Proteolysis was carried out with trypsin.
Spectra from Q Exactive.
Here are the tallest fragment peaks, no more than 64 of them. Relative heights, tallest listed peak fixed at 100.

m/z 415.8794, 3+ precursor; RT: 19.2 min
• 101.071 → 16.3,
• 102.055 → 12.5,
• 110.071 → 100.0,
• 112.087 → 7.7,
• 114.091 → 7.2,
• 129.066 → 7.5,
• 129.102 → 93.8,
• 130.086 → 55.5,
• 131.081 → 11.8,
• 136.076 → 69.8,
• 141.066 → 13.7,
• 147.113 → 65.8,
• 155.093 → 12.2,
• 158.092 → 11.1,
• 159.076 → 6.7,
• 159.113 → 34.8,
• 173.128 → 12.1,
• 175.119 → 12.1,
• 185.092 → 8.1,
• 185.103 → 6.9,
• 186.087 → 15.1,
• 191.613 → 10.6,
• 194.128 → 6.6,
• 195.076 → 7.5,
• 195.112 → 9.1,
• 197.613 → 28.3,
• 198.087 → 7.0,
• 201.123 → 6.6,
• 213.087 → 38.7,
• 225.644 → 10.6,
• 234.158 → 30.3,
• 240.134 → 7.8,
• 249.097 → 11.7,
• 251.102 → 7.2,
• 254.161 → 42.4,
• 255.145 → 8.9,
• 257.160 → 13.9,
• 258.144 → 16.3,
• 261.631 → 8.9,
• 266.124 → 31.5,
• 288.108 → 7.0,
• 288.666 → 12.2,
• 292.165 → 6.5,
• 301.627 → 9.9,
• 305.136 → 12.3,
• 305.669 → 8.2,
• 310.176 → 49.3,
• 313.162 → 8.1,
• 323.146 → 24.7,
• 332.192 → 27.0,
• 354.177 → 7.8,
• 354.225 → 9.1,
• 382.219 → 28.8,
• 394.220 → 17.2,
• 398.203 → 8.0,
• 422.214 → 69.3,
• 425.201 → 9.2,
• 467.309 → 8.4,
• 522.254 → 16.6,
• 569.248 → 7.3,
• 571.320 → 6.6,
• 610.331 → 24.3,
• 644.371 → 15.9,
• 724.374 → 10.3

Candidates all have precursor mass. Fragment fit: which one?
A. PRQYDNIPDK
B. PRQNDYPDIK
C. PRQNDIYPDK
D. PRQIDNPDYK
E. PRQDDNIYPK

Option D: PRQIDNPDYK. Count the b and y ions that match: 4 for A, 4 for B, 7 for C, 11 for D and 4 for E.

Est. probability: 0.99
Identified fragments: immonium Q = 101.071; immonium R-NH3 = 112.087; y1-H2O = 129.102; y1-NH3 = 130.086; immonium Y = 136.076; y1 = 147.113; b3++ = 191.613; b2 = 254.161; y4++ = 261.631; y2-H2O = 292.165; b5++ = 305.669; y2 = 310.176; b6-NH3++ = 354.177; a3 = 354.225; b3 = 382.219; y3 = 425.201; y4 = 522.254; b5 = 610.331; b6 = 724.374